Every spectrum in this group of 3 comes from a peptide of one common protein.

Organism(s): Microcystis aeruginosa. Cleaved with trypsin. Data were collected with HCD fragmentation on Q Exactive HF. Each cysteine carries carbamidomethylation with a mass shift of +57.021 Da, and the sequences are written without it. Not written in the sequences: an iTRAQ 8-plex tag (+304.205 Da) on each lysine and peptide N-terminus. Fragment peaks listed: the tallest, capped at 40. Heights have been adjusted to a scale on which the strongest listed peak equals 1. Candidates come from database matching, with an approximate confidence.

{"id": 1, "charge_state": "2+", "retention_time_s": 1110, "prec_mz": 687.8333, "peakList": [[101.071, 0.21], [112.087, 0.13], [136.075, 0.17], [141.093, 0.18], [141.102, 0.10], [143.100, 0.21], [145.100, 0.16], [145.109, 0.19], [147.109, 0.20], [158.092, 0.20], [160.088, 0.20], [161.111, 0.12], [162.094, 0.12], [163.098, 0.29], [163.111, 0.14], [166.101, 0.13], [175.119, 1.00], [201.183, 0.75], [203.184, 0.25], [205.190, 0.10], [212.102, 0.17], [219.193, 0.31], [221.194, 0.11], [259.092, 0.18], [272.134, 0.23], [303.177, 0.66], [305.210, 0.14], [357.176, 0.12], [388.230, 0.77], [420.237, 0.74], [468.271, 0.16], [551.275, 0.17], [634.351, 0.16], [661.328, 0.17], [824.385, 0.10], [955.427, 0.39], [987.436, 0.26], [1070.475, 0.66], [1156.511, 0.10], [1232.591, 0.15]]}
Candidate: DMYSADVNR
Probability correct: 99%
What each peak is: 175.12 -> y_1 | 388.23 -> y_3 | 661.33 -> y_6 | 824.39 -> y_7 | 955.43 -> y_8 | 420.24 -> b_1 | 551.28 -> b_2 | 987.44 -> b_6 | 158.09 -> y_1-NH3 | 272.13 -> y_2-NH3 | 112.09 -> Imm-R-NH3 | 136.08 -> Imm-Y | 305.21 -> intact tag

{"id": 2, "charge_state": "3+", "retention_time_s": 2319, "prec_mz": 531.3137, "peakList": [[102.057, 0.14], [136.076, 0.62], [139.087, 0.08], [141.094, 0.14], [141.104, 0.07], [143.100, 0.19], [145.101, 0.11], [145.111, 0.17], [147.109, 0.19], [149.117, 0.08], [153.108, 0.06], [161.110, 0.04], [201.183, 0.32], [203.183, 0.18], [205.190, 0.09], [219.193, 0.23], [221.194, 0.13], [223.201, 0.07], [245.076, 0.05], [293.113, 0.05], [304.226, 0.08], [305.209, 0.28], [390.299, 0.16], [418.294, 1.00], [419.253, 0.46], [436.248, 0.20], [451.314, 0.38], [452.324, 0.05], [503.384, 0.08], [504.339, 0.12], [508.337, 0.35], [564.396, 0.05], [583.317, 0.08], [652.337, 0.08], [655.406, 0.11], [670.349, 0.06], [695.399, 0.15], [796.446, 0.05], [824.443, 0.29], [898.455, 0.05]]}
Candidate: NIYELFGK
Probability correct: 99%
What each peak is: 451.31 -> y_1 | 508.34 -> y_2 | 655.41 -> y_3 | 419.25 -> b_1 | 695.40 -> b_3 | 824.44 -> b_4 | 504.34 -> a_2 | 796.45 -> a_4 | 136.08 -> Imm-Y | 305.21 -> intact tag

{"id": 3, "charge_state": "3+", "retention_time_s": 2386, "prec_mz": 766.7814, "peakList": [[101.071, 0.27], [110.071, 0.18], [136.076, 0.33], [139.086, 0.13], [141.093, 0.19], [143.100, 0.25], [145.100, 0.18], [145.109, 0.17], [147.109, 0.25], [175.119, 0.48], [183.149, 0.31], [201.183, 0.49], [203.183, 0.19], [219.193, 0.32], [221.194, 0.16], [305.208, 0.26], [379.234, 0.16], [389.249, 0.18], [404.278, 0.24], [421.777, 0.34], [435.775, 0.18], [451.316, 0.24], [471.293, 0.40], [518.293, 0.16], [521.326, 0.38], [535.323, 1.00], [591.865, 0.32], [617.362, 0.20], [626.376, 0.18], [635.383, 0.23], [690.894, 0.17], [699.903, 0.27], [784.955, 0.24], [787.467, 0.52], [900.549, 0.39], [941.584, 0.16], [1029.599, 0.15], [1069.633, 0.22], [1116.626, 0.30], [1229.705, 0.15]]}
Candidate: ARPQIAQLSELGLVELTR
Probability correct: 99%
What each peak is: 175.12 -> y_1 | 389.25 -> y_3 | 518.29 -> y_4 | 617.36 -> y_5 | 787.47 -> y_7 | 900.55 -> y_8 | 1029.60 -> y_9 | 1116.63 -> y_10 | 1229.71 -> y_11 | 379.23 -> b_4²⁺ | 435.78 -> b_5²⁺ | 941.58 -> b_6 | 471.29 -> b_6²⁺ | 1069.63 -> b_7 | 535.32 -> b_7²⁺ | 591.87 -> b_8²⁺ | 635.38 -> b_9²⁺ | 699.90 -> b_10²⁺ | 784.96 -> b_12²⁺ | 626.38 -> b_9-H2O²⁺ | 690.89 -> b_10-H2O²⁺ | 101.07 -> Imm-Q

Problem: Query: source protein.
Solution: Ribonuclease E (rne, B0JV08).

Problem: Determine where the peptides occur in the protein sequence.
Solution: DMYSADVNR (211-219), ARPQIAQLSELGLVELTR (365-382), NIYELFGK (388-395).

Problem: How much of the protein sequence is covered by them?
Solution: Residues covered: 35; residues in the protein: 719; coverage: 5%.